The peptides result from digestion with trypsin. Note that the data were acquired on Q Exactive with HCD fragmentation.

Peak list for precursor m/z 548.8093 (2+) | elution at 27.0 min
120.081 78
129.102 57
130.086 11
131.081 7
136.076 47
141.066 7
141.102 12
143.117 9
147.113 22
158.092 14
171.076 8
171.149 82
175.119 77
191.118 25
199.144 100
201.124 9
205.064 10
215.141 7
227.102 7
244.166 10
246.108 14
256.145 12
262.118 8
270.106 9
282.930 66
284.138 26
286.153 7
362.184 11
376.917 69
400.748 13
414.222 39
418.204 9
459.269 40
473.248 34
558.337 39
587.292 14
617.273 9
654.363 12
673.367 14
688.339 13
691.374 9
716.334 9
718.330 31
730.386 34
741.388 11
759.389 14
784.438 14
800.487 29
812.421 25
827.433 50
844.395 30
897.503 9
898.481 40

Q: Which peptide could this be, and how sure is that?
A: VVAPGDVGAGVR
Probability correct: 99%
Other candidates: none found

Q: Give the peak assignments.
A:
158.092,y1-17
171.149,a2
175.119,y1
199.144,b2
414.222,y9(2+)
459.269,y5
558.337,y6
673.367,y7
730.386,y8
827.433,y9
898.481,y10